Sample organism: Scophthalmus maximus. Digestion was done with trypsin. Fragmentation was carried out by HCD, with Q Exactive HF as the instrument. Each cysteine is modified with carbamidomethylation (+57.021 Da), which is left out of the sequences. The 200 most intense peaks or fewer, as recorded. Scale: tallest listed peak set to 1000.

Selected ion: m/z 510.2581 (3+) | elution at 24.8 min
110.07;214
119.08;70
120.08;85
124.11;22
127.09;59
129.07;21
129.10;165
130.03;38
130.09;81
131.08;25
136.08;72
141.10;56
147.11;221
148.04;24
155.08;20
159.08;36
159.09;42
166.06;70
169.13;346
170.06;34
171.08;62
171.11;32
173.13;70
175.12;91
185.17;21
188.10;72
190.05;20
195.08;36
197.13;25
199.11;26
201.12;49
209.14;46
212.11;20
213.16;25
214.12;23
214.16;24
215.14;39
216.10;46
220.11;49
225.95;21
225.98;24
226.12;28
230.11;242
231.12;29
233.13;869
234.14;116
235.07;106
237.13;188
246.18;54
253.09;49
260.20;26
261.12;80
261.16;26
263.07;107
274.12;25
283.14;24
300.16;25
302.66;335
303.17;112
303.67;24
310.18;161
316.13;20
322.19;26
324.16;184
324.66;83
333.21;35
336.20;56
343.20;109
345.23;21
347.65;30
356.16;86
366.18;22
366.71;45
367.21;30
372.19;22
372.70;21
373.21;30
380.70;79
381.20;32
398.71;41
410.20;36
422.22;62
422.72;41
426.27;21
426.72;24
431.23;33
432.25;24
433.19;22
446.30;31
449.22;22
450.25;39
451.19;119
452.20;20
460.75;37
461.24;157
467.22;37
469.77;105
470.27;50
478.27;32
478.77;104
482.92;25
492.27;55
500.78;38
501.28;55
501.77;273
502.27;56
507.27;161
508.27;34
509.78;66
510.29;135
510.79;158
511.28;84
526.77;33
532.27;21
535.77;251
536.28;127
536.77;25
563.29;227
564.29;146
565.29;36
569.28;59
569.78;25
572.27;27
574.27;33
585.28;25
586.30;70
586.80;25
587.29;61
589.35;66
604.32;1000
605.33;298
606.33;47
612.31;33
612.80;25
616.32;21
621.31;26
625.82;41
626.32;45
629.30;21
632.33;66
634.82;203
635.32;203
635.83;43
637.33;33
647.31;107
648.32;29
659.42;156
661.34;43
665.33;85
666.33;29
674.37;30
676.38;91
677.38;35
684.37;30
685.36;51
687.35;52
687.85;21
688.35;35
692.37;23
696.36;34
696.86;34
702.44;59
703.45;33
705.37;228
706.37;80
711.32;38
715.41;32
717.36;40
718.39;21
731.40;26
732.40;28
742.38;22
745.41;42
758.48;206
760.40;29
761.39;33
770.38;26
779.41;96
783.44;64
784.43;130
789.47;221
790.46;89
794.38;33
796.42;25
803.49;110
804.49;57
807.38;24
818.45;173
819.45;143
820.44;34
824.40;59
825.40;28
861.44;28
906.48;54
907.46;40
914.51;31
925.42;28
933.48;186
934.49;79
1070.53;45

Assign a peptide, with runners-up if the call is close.
M[Oxidation]IPTHDLTPGQFR
Confidence in the match: 99%

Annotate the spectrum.
110.07 is imm(H), 120.08 is imm(F), 175.12 is y1, 197.13 is b2-CH4SO, 233.13 is a2, 261.12 is b2, 283.14 is int(PGQ), 302.66 is y5 2+, 303.17 is y5 2+ isotope, 303.67 is y5 2+ 2nd isotope, 322.19 is y2, 356.16 is b6 2+, 366.18 is int(HDL), 450.25 is y3, 451.19 is int(PTHD), 452.20 is int(PTHD) isotope, 461.24 is y12 3+, 467.22 is int(THDL), 507.27 is y4, 508.27 is y4 isotope, 526.77 is y9-H2O 2+, 535.77 is y9 2+, 586.30 is y10 2+, 586.80 is y10 2+ isotope, 587.29 is y5-NH3, 604.32 is y5, 605.33 is y5 isotope, 606.33 is y5 2nd isotope, 625.82 is y11-H2O 2+, 626.32 is y11-H2O 2+ isotope, 634.82 is y11 2+, 635.32 is y11 2+ isotope, 665.33 is int(PTHDLT), 666.33 is int(PTHDLT) isotope, 687.35 is y6-H2O, 688.35 is y6-H2O isotope, 705.37 is y6, 706.37 is y6 isotope, 711.32 is b6, 760.40 is b7-CH4SO, 818.45 is y7, 819.45 is y7 isotope, 824.40 is b7, 861.44 is b8-CH4SO, 933.48 is y8, 934.49 is y8 isotope, 1070.53 is y9